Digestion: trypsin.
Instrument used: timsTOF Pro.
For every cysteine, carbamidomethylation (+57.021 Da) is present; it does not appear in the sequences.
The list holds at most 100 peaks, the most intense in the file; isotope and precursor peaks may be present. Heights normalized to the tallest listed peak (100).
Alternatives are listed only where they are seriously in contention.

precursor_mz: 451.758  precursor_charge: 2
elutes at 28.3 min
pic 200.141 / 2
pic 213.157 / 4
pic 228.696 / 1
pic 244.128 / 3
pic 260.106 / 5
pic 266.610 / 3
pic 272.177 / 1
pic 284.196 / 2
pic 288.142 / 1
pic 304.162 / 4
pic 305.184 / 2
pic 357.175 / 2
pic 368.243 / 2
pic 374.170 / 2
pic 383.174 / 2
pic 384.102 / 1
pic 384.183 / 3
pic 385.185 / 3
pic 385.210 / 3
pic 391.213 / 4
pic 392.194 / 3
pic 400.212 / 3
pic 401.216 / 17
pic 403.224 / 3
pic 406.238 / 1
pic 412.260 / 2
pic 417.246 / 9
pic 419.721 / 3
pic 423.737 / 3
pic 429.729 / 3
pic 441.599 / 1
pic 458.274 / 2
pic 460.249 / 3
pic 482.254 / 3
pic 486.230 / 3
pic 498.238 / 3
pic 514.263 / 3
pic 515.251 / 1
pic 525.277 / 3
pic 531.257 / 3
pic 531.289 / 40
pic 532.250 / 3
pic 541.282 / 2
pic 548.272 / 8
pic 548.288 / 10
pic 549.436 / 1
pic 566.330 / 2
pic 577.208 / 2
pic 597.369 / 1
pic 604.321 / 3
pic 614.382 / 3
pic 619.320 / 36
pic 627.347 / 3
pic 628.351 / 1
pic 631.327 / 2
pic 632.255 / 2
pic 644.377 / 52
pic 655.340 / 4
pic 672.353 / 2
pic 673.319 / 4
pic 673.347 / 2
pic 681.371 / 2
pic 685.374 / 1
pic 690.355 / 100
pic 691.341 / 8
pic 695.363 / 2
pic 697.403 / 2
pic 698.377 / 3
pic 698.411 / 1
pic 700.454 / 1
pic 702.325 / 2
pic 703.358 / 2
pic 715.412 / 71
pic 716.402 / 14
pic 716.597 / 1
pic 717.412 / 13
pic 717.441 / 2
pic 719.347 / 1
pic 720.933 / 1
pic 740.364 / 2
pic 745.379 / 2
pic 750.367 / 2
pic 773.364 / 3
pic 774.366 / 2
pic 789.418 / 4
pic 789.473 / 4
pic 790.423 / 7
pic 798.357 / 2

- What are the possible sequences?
  LVAAFPER (confidence 99%)

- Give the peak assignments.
  b2 at 213.157, b3 at 284.196, y2 at 304.162, int(FPE) at 374.170, y3-NH3 at 384.183, y3 at 401.216, y4-NH3 at 531.257, y4 at 548.288, y5 at 619.320, y6-H2O at 672.353, y6-NH3 at 673.319, y6 at 690.355, y7 at 789.418
Another precursor seems to contribute: GMALNLER, charge 2, m/z 452.24; its peaks: b3 at 260.106, y3 at 417.246, y4 at 531.289, y5 at 644.377, y6 at 715.412